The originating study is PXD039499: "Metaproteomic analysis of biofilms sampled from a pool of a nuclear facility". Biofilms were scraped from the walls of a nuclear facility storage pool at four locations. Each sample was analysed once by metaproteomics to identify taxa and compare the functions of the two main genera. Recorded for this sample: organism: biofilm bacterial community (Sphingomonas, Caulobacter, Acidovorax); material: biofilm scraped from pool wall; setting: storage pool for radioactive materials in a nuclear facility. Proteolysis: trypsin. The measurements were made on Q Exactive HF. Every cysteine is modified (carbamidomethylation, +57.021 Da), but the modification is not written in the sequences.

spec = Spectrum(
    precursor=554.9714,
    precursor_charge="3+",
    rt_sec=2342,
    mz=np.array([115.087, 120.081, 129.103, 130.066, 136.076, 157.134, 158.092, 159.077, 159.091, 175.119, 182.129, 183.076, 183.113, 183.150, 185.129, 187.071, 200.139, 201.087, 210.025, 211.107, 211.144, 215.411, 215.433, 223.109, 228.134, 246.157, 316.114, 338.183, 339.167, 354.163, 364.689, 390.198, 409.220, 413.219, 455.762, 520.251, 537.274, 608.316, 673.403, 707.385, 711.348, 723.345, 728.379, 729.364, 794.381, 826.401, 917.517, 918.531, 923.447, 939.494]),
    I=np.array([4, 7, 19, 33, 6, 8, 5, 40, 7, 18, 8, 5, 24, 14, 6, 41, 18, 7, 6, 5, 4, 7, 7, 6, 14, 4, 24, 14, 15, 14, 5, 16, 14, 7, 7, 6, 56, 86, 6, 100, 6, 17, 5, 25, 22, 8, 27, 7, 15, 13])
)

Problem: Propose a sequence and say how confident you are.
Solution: QVQFKDPIVAQYAR (very high)

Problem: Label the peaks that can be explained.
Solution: 707.385 y6, 608.316 y5, 537.274 y4, 917.517 y8, 729.364 b6-NH3, 200.139 a2, 175.119 y1, 339.167 b3-NH3, 338.183 b3-H2O, 409.220 y3, 228.134 b2, 183.150 internal-PI-CO, 939.494 b8-NH3, 413.219 b7-H2O++, 120.081 imm. F, 136.076 imm. Y, 520.251 y4-NH3, 728.379 b6-H2O, 364.689 b6-H2O++, 211.107 b2-NH3, 158.092 y1-NH3, 211.144 internal-PI, 246.157 y2